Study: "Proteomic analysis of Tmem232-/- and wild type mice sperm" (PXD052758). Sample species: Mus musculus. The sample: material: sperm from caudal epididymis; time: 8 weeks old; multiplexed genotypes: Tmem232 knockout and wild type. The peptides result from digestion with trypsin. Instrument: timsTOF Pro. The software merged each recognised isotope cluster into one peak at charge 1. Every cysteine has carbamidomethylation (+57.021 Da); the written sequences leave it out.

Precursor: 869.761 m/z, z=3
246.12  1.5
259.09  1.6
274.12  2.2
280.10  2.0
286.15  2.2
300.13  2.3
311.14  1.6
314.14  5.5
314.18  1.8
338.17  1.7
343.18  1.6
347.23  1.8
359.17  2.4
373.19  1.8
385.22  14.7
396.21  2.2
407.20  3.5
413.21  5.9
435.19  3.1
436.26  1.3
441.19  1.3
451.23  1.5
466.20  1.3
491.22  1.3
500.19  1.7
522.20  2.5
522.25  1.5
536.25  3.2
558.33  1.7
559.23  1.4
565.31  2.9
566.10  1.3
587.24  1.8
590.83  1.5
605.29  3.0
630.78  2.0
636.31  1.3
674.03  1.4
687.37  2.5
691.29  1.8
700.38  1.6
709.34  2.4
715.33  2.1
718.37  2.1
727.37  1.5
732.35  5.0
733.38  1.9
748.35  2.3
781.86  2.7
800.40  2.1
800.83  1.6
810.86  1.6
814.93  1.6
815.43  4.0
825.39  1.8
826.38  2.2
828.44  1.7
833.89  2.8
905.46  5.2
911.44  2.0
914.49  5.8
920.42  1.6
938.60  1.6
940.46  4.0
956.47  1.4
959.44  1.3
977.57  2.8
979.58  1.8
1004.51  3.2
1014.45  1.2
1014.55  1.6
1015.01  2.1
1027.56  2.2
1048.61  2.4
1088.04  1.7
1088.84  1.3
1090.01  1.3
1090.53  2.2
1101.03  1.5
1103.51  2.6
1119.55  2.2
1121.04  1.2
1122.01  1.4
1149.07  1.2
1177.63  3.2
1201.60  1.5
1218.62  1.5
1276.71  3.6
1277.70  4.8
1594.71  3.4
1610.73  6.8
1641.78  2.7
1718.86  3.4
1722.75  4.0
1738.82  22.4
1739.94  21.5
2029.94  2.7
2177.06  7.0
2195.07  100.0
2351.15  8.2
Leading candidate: none found
Neutral mass: 2606.261 Da